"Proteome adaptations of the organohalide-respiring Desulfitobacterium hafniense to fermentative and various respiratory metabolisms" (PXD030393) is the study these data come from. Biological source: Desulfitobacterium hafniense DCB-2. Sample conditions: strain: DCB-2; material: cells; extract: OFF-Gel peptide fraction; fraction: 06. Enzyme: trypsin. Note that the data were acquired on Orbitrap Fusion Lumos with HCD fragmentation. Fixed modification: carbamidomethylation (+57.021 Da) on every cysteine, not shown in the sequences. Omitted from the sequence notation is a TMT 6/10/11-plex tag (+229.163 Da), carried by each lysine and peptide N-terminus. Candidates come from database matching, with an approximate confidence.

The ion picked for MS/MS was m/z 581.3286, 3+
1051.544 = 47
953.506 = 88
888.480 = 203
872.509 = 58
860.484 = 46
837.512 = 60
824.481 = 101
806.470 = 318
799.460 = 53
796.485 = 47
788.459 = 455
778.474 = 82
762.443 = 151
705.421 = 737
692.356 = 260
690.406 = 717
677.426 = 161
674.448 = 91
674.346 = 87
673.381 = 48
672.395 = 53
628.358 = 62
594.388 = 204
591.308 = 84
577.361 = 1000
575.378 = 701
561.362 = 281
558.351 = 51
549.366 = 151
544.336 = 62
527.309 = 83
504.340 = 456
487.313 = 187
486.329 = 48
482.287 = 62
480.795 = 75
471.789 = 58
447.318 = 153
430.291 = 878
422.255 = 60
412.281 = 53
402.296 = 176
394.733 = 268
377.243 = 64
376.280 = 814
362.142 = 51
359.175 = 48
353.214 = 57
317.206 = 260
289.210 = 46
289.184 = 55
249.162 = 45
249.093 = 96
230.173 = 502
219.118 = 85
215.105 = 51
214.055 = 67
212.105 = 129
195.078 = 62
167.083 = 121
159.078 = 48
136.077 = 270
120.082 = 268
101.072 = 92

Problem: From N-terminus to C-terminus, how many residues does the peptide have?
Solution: Peptide length = 11 residues.

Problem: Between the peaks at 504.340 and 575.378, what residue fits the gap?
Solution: The interval measures 71.038 and matches alanine (A), residue mass 71.037.

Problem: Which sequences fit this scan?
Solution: SIFQTM(ox)VDAQK [secure, 99%]

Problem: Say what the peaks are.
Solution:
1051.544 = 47 ?
953.506 = 88 b6+
888.480 = 203 ?
872.509 = 58 y6-CH4SO+
860.484 = 46 ?
837.512 = 60 ?
824.481 = 101 ?
806.470 = 318 b5+
799.460 = 53 ?
796.485 = 47 ?
788.459 = 455 b5-H2O+
778.474 = 82 a5+
762.443 = 151 ?
705.421 = 737 b4+
692.356 = 260 ?
690.406 = 717 y4+
677.426 = 161 a4+
674.448 = 91 ?
674.346 = 87 ?
673.381 = 48 y4-NH3+
672.395 = 53 y4-H2O+
628.358 = 62 ?
594.388 = 204 ?
591.308 = 84 ?
577.361 = 1000 b3+
575.378 = 701 y3+
561.362 = 281 ?
558.351 = 51 y3-NH3+
549.366 = 151 a3+
544.336 = 62 ?
527.309 = 83 ?
504.340 = 456 y2+
487.313 = 187 y2-NH3+
486.329 = 48 y2-H2O+
482.287 = 62 ?
480.795 = 75 ?
471.789 = 58 ?
447.318 = 153 ?
430.291 = 878 b2+
422.255 = 60 ?
412.281 = 53 b2-H2O+
402.296 = 176 a2+
394.733 = 268 ?
377.243 = 64 ?
376.280 = 814 y1+
362.142 = 51 internal M(ox)VD
359.175 = 48 ?
353.214 = 57 ?
317.206 = 260 b1+
289.210 = 46 a1+
289.184 = 55 ?
249.162 = 45 ?
249.093 = 96 internal TM(ox)
230.173 = 502 whole tag
219.118 = 85 ?
215.105 = 51 internal VD
214.055 = 67 ?
212.105 = 129 ?
195.078 = 62 ?
167.083 = 121 ?
159.078 = 48 ?
136.077 = 270 ?
120.082 = 268 immonium F
101.072 = 92 immonium Q

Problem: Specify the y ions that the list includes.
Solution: y1, y2, y3 and y4.

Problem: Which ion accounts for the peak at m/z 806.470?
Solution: Assignment for m/z 806.470: b5+, i.e. the first 5 residues (SIFQT), charge 1+.

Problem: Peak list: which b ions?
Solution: b1, b2, b3, b4, b5 and b6.